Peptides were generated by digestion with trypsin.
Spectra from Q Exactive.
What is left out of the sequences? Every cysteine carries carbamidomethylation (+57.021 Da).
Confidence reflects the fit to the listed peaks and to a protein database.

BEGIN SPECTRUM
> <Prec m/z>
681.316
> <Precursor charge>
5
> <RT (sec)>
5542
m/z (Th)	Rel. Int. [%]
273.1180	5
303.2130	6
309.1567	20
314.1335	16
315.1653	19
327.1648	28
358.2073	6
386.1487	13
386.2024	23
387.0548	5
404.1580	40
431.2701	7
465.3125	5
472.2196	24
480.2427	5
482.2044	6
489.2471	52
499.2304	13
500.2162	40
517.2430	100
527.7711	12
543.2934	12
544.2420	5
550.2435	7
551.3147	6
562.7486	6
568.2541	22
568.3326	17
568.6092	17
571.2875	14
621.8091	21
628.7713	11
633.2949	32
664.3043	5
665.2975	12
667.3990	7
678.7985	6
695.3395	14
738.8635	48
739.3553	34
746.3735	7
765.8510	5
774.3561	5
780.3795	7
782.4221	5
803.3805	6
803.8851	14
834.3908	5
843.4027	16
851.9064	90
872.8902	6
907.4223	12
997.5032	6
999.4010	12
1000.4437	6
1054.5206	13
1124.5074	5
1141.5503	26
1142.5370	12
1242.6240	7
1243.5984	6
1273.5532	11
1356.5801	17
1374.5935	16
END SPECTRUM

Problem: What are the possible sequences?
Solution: TNSDSALHQSTMTPTQPESFTSGSQDVHQKR (almost certain, 99%)

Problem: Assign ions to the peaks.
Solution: y2 = 303.2130, y3 = 431.2701, y4 = 568.3326, y5 = 667.3990, y6 = 782.4221, y8 = 997.5032, y9 = 1054.5206, y9 2+ = 527.7711, y10 = 1141.5503, y10 2+ = 571.2875, y11 = 1242.6240, y11 2+ = 621.8091, y12 2+ = 695.3395, y13 2+ = 738.8635, y14 2+ = 803.3805, y15 2+ = 851.9064, b12 = 1273.5532, b13 = 1374.5935, y15-NH3 2+ = 843.4027, y16-NH3 2+ = 907.4223, b11-H2O = 1124.5074, b11-H2O 2+ = 562.7486, b12-NH3 2+ = 628.7713, b13-H2O = 1356.5801, b13-H2O 2+ = 678.7985, GSQ internal = 273.1180, PTQ-H2O internal = 309.1567, PES internal = 314.1335, PTQ internal = 327.1648

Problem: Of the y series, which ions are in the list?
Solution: y2, y3, y4, y5, y6, y8, y9, y10, y11, y12, y13, y14 and y15.